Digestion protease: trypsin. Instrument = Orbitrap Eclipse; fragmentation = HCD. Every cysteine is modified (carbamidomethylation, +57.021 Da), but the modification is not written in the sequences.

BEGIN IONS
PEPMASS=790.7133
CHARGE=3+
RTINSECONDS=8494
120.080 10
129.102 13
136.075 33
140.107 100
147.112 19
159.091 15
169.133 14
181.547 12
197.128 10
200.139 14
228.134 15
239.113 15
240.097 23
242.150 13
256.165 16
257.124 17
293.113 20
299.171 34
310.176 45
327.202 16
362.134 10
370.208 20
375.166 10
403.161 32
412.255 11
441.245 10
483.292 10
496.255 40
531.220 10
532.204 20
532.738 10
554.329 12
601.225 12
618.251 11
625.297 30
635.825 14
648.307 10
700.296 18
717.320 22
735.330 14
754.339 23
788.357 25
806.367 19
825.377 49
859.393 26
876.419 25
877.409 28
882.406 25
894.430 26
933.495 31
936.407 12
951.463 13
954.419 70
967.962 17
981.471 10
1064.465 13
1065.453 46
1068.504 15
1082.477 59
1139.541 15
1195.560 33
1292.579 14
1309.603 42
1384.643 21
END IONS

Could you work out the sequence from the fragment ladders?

The precursor's neutral mass is 2369.118 Da, given m/z 790.7133 and charge 3+.

Take water plus a proton (19.018) as the start and read the y series from the C-terminus:
y1 147.112: +128.094 = K
y2 310.176: +163.064 = Y
y3 496.255: +186.079 = W
y4 625.297: +129.042 = E
y5 754.339: +129.042 = E
y6 825.377: +71.038 = A
y7 954.419: +129.042 = E
y8 1082.477: +128.058 = Q
y9 1195.560: +113.083 = L/I
y10 1309.603: +114.043 = N
Whole peptide (MH+) minus the last y ion: 1060.52 = residues not identified by this step

b series, N-terminal end first, starting from the mass of a proton (1.007):
b2 257.124: +256.117 = maybe Q + Q
b? 735.330: +478.206 = residues not identified by this step
b? 806.367: +71.037 = A
b? 877.409: +71.042 = A

From b 877.409, y 1309.603 and the neutral mass: 184.12 = perhaps A + L/I (order unknown)

Together the steps give <gap 256.117><gap 478.206>AA<gap 184.12>NLQEAEEWYK, with each open stretch written as its mass. Read L as L or I.

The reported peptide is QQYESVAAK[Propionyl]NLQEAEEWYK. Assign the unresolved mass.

256.117: QQ, 256.117 by calculation
478.206: YESV, 478.206 by calculation
184.12: K[Propionyl], 184.121 by calculation
The whole peptide comes to 2369.118 Da, against 2369.118 measured.

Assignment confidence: 90%
Matched peaks:
y1-H2O: 129.102
immonium Y: 136.075
y1: 147.112
immonium W: 159.091
internal-NL-CO: 200.139
internal-NL: 228.134
b2-H2O: 239.113
b2-NH3: 240.097
internal-LQ: 242.150
internal-AK[Propionyl]: 256.165
b2: 257.124
internal-YE: 293.113
internal-K[Propionyl]N: 299.171
y2: 310.176
internal-AAK[Propionyl]: 327.202
internal-AK[Propionyl]N: 370.208
b3-NH3: 403.161
internal-K[Propionyl]NL: 412.255
internal-AAK[Propionyl]N: 441.245
internal-AK[Propionyl]NL: 483.292
y3: 496.255
b4-H2O: 531.220
b4-NH3: 532.204
y8-H2O^2: 532.738
b5-H2O: 618.251
y4: 625.297
b11-H2O^2: 635.825
b6-H2O: 717.320
b6: 735.330
y5: 754.339
b7-H2O: 788.357
b7: 806.367
y6: 825.377
b8-H2O: 859.393
b8: 877.409
y7-H2O: 936.407
y7: 954.419
y8-H2O: 1064.465
y8-NH3: 1065.453
y8: 1082.477
y9: 1195.560
y10-NH3: 1292.579
y10: 1309.603